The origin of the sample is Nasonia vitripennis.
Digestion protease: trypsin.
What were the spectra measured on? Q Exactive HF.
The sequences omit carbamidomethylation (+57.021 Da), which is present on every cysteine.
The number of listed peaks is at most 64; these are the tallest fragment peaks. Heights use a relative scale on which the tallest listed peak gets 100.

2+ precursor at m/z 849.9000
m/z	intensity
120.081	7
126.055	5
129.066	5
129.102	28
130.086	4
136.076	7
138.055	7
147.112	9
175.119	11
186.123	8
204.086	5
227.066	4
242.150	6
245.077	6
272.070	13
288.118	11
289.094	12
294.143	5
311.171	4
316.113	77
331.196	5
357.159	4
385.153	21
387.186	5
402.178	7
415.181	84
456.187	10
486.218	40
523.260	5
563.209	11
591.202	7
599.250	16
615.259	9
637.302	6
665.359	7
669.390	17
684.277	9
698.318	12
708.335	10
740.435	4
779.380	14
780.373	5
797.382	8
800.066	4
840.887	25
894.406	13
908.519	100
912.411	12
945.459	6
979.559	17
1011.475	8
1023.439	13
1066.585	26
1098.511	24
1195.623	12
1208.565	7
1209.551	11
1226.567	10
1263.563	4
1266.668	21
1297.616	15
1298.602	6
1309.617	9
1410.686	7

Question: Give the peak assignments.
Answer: 147.112: y1 +K, 599.250: y4 +CYE, 698.318: y5 +V, 797.382: y6 +V, 912.411: y7 +D, 1011.475: y8 +V, 1098.511: y9 +S, 1226.567: y10 +Q, 1297.616: y11 +A, 1410.686: y12 +L, 289.094: b2 +QC, 402.178: b3 +L, 129.102: y1-H2O, 130.086: y1-NH3, 779.380: y6-H2O, 894.406: y7-H2O, 1208.565: y10-H2O, 1209.551: y10-NH3, 272.070: b2-NH3, 385.153: b3-NH3, 456.187: b4-NH3, 840.887: prec-H2O^2, 136.076: Imm-Y

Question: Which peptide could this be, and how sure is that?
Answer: QCLAQSVDVVCYEK
How sure: fairly high
Other possibilities: none found